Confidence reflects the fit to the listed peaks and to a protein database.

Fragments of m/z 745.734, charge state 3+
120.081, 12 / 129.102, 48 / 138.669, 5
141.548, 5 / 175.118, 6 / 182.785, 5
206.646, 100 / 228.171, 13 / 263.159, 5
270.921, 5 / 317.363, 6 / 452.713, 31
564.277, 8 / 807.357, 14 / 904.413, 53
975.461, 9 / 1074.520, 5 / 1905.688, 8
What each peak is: 120.08 is immonium F; 175.12 is y1; 228.17 is b2; 452.71 is y8++; 564.28 is y4; 807.36 is y7; 904.41 is y8; 975.46 is y9; 1074.52 is y10
Best hit: VKEYGKPIVFVAPGGEYPER
Chance of being right: 90%
Mods: none
Chemical formula: C105H159N25O29
Explained intensity: 45%
Cleavages seen: 7 of 19
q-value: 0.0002
Protein match: acetate--CoA ligase (ADP-forming) (PFDSM3638_01105, A0A5C0XNE9)
Species: Pyrococcus furiosus
Measured neutral mass: 2234.180 Da
Stretches of unproven order: V1-K2, E3-F10, G14-E16, Y17-E19

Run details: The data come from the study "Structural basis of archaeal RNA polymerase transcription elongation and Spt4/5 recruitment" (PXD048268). Sample: Pyrococcus furiosus. The sample: strain: HisOnly; material: His-tag affinity eluate from cell lysate; genotype: plasmid expressing 6xHis-tag only; treatment: pulldown bait: His-tag only (control); time: 12 hours growth; medium: half-strength SME with yeast extract, peptone, pyruvate; setting: 95 °C, anaerobic. Digestion of the proteins employed trypsin. The mass spectrometer used for acquisition was Q Exactive HF.